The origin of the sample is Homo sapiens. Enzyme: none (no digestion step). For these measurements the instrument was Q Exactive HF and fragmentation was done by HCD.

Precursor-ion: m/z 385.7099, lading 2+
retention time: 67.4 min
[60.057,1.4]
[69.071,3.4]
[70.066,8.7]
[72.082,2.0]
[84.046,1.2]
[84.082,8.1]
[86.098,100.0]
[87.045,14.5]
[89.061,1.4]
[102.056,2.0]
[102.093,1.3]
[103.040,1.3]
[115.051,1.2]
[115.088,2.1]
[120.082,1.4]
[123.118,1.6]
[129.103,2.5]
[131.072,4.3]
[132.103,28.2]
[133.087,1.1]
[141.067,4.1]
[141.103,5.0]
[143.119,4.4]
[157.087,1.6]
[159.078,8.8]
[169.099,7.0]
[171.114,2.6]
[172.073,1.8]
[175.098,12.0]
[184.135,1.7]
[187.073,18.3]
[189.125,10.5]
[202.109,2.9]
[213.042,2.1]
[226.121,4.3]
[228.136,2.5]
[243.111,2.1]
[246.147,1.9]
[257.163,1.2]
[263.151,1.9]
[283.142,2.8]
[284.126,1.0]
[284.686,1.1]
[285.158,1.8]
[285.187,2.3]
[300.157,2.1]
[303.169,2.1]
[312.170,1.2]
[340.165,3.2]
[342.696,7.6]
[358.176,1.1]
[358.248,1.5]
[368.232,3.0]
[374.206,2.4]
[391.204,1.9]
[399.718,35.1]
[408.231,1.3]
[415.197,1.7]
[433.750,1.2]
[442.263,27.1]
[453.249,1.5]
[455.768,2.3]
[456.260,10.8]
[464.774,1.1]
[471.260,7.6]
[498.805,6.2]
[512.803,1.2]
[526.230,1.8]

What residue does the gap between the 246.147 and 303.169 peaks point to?
The two peaks differ by 57.022; this matches glycine (G), residue mass 57.021.

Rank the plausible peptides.
GELPAGGGL
ID confidence: 98%

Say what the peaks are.
mz,ion
70.066,Imm-P
84.046,Imm-E-H2O
86.098,Imm-L/I
102.056,Imm-E
115.051,internal GG
132.103,y1
141.103,internal PA-CO
159.078,a2
169.099,internal PA
171.114,y2-H2O
172.073,internal GGG
187.073,b2
189.125,y2
226.121,internal PAG
228.136,y3-H2O
243.111,internal AGGG
246.147,y3
283.142,internal PAGG
285.158,y4-H2O
300.157,b3
303.169,y4
340.165,internal PAGGG
374.206,y5
471.260,y6

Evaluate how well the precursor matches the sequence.
Taking 385.7058 as the calculated m/z, the error equals +10.7 ppm.

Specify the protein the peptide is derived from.
Ribonucleoprotein PTB-binding 1 (RAVER1, Q8IY67), residues 416 to 424.